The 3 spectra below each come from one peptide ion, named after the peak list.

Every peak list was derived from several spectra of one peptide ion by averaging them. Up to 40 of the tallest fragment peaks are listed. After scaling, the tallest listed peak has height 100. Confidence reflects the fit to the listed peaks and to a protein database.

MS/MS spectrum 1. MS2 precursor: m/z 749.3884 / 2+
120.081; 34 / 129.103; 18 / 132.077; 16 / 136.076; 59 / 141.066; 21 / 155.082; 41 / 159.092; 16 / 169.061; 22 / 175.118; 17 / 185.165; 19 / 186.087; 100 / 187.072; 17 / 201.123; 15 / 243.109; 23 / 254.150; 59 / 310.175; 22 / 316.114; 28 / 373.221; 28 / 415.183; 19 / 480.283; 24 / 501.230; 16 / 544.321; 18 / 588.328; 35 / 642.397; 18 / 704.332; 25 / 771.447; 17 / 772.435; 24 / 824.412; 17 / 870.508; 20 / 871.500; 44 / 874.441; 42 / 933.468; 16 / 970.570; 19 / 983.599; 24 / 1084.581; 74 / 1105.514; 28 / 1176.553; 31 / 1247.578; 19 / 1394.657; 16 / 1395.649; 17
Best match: ANLDPLGLWQQDK [90%]
PTMs: none; Calculated monoisotopic mass: 1496.7623 Da; Protein: 2-oxoglutarate dehydrogenase E1 component (sucA, P0AFG3); Order taken from the database: A1-N2, L3-D4, P5-L6, G7-L8, W9-K13
Marked peaks: y5 (704.332) | y7 (874.441) | y9 (1084.581) | b2 (186.087) | y1-H2O (129.103) | y4-NH3 (501.230) | b2-NH3 (169.061) | immonium W (159.092)

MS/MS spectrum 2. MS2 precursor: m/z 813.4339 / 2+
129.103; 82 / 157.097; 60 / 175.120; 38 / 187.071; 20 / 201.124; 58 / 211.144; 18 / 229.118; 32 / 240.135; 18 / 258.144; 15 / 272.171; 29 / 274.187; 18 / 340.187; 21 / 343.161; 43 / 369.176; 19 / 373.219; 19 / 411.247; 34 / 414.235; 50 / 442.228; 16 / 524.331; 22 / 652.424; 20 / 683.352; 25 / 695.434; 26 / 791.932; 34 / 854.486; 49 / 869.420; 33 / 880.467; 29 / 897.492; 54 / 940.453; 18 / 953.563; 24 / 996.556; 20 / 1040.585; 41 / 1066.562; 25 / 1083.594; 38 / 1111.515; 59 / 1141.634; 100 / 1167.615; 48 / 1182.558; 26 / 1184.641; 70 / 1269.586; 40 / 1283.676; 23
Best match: GVEGVTSVSDK[Carbamyl]LHVR [99%]
PTMs: carbamylation on K11; Calculated monoisotopic mass: 1624.8533 Da; Protein: Osmotically-inducible protein Y (osmY, P0AFH8); Order taken from the database: G1-V2, E3-G4, S9-D10
Marked peaks: y1 (175.120) | y2 (274.187) | y3 (411.247) | y4 (524.331) | y5 (695.434) | y7 (897.492) | y8 (996.556) | y9 (1083.594) | y10 (1184.641) | b2 (157.097) | b4 (343.161) | b5 (442.228) | y7-NH3 (880.467) | y9-NH3 (1066.562) | y10-NH3 (1167.615) | a2 (129.103) | a3 (258.144) | a5 (414.235) | internal-EG (187.071) | internal-VT (201.124) | internal-VE (229.118)

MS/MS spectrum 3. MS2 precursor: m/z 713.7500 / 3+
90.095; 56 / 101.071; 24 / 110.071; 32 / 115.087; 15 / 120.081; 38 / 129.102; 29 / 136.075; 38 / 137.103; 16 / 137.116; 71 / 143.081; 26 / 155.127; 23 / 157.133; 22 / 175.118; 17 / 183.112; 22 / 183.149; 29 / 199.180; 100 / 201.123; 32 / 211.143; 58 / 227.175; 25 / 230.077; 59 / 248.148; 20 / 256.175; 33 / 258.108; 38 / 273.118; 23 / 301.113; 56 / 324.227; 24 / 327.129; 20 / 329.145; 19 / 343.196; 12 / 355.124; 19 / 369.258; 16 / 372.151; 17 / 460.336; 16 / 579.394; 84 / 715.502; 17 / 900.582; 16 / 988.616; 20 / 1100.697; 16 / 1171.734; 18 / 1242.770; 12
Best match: LLDNAAADLAAISGQK[Label:13C(6)15N(2)]PLITK[Label:13C(6)15N(2)] [99%]
PTMs: a heavy SILAC label on K16 and a heavy SILAC label on K21; Calculated monoisotopic mass: 2138.2282 Da; Protein: Large ribosomal subunit protein uL5 (rplE, P62399); Order taken from the database: D3-L9, I12-S13, G14-Q15, P17-L18
Marked peaks: y1 (155.127) | y2 (256.175) | y3 (369.258) | y5 (579.394) | y6 (715.502) | y8 (900.582) | y10 (1100.697) | y11 (1171.734) | y12 (1242.770) | b2 (227.175) | y1-H2O (137.116) | a2 (199.180) | internal-AAD (258.108) | internal-SGQ (273.118) | internal-DNA (301.113) | internal-PLI (324.227) | internal-AAAD (329.145) | internal-AAIS (343.196) | internal-DNAA (372.151) | internal-K[Label:13C(6)15N(2)]PLI (460.336) | immonium Q (101.071)

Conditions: Biological source: Escherichia coli. Fragmentation was done with HCD.